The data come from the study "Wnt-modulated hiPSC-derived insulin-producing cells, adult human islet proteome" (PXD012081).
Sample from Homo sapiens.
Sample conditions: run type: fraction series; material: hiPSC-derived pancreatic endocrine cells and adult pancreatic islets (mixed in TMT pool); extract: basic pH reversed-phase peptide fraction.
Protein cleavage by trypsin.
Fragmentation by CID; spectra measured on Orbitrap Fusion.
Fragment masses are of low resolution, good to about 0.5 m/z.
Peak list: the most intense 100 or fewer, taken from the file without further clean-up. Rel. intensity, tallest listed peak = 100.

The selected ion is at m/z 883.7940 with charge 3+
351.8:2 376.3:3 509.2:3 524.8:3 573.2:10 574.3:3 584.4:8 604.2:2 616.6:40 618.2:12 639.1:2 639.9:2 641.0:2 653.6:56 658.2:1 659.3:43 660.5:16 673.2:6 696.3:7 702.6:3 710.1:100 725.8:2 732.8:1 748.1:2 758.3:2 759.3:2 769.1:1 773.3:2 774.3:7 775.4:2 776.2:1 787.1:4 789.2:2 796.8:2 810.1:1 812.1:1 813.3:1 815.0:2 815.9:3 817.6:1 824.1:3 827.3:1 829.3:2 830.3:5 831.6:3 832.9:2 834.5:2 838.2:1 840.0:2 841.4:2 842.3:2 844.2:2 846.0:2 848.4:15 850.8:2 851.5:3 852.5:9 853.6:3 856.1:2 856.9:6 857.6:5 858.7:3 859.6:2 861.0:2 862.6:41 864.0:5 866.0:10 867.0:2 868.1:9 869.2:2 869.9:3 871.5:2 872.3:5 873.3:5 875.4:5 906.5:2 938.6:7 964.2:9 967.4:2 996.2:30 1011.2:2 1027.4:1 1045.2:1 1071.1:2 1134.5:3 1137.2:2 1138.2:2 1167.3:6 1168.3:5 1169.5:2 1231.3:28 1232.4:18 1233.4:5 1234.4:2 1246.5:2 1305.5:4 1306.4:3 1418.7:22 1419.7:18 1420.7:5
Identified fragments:
376.3  y1 +K[TMT6plex]
659.3  y4 +PGE
774.3  y5 +D
873.3  y6 +V
1134.5  y9 +GGM[Oxidation]
616.6  y10 2+ +P
866.0  y14 2+
524.8  b5 2+
618.2  b6 2+ +W
1305.5  b7 +A
653.6  b7 2+
1418.7  b8 +I
710.1  b8 2+
758.3  b9 2+ +P
787.1  b10 2+ +G
938.6  b13 2+ +GM[Oxidation]V
996.2  b14 2+ +D
660.5  y4 isotope
775.4  y5 isotope
1306.4  b7 isotope
1419.7  b8 isotope
Top hit: [TMT6plex]-K[TMT6plex]DC[Carbamidomethyl]GEWAIPGGM[Oxidation]VDPGEK[TMT6plex] (secure, 99%)
Modified residues: a TMT 6/10/11-plex tag on the N-terminus, a TMT 6/10/11-plex tag on K1, carbamidomethylation on C3, oxidation on M12 and a TMT 6/10/11-plex tag on K18
Formula: C107[13C]12H188N25[15N]3O35S2
Error: +2.1 ppm
Explained intensity: 54%
Bond coverage: 11 of 17
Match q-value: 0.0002
From protein: ADP-ribose pyrophosphatase, mitochondrial (NUDT9, Q9BW91)
Organism: Homo sapiens
Observed mass: 2648.360 Da